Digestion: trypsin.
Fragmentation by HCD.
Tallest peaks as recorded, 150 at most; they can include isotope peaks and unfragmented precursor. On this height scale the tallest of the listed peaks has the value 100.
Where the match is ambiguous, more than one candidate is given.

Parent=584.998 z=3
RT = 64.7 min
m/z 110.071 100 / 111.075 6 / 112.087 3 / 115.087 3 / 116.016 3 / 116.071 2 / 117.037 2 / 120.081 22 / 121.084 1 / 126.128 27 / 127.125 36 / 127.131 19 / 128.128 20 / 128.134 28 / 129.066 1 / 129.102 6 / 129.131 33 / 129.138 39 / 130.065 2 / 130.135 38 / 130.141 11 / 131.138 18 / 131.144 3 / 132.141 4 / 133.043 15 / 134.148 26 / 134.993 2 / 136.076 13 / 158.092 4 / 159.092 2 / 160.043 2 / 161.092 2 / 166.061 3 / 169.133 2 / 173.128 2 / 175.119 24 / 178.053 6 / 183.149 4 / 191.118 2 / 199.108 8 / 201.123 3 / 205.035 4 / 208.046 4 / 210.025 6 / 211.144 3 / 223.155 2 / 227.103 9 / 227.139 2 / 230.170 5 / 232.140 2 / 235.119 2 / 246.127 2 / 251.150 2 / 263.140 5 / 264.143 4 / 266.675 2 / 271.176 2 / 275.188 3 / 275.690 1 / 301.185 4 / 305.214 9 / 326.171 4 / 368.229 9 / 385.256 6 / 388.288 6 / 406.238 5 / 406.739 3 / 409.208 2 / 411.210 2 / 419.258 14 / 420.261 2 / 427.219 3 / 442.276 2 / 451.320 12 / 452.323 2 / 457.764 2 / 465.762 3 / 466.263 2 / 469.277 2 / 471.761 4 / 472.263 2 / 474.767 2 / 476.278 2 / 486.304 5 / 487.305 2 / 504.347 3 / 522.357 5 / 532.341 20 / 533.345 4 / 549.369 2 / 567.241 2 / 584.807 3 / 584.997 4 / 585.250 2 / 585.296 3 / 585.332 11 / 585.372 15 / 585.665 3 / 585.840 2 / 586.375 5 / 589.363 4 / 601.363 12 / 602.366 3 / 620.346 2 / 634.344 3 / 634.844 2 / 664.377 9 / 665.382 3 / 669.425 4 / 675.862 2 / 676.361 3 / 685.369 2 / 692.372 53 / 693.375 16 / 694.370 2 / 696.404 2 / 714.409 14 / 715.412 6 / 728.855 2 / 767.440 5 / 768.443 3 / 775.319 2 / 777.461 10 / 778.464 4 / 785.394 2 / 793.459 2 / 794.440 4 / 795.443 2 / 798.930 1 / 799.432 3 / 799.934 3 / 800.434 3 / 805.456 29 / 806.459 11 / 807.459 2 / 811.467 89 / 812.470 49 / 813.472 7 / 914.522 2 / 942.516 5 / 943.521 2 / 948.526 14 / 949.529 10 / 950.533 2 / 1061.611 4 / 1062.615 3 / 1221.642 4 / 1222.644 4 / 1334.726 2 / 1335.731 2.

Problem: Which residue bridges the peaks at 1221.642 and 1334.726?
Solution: The peaks are 113.084 apart, matching leucine or isoleucine (L/I) with residue mass 113.084.

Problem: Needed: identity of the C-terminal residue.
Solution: Arginine (R)

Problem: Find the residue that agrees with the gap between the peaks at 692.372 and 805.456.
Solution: Gap: 113.084 | Match: leucine or isoleucine (L/I) | Residue mass: 113.084

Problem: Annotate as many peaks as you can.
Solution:
* 175.119 = y1
* 385.256 = y3
* 486.304 = y4
* 714.409 = y6
* 811.467 = y7
* 406.238 = y7^2+
* 948.526 = y8
* 474.767 = y8^2+
* 1061.611 = y9
* 1221.642 = y10
* 1334.726 = y11
* 419.258 = b1
* 532.341 = b2
* 692.372 = b3
* 805.456 = b4
* 942.516 = b5
* 471.761 = b5^2+
* 634.344 = b8^2+
* 158.092 = y1-NH3
* 271.176 = y2-NH3
* 368.229 = y3-NH3
* 469.277 = y4-NH3
* 696.404 = y6-H2O
* 793.459 = y7-H2O
* 794.440 = y7-NH3
* 465.762 = y8-H2O^2+
* 675.862 = b9-H2O^2+
* 504.347 = a2
* 664.377 = a3
* 777.461 = a4
* 914.522 = a5
* 584.997 = precursor^3+
* 173.128 = int(VT-CO)
* 183.149 = int(PL-CO)
* 199.108 = int(TP)
* 201.123 = int(VT)
* 211.144 = int(PL)
* 223.155 = int(IH-CO)
* 227.103 = int(PE)
* 235.119 = int(HP)
* 251.150 = int(IH)
* 326.171 = int(PEV)
* 427.219 = int(PEVT)
* 110.071 = H immonium
* 112.087 = R-NH3 immonium
* 133.043 = C(cam) immonium
* 305.214 = tag ion
* 126.128 = reporter
* 127.125 = reporter
* 127.131 = reporter
* 128.128 = reporter
* 128.134 = reporter
* 129.131 = reporter
* 129.138 = reporter
* 130.135 = reporter
* 130.141 = reporter
* 131.138 = reporter
* 131.144 = reporter
* 132.141 = reporter
* 134.148 = reporter
* 111.075 = H immonium isotope
* 406.739 = y7^2+ isotope
* 420.261 = b1 isotope
* 466.263 = y8-H2O^2+ isotope
* 472.263 = b5^2+ isotope
* 487.305 = y4 isotope
* 533.345 = b2 isotope
* 634.844 = b8^2+ isotope
* 665.382 = a3 isotope
* 676.361 = b9-H2O^2+ isotope
* 693.375 = b3 isotope
* 715.412 = y6 isotope
* 778.464 = a4 isotope
* 795.443 = y7-NH3 isotope
* 806.459 = b4 isotope
* 807.459 = b4 2nd isotope
* 812.470 = y7 isotope
* 813.472 = y7 2nd isotope
* 943.521 = b5 isotope
* 949.529 = y8 isotope
* 950.533 = y8 2nd isotope
* 1062.615 = y9 isotope
* 1222.644 = y10 isotope
* 1335.731 = y11 isotope

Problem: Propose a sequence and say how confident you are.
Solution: (+304.21)-NLC(+57.02)IHPEVTPLR
Match probability: 0.99

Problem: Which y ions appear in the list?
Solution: y1, y3, y4, y6, y7, y8, y9, y10 and y11.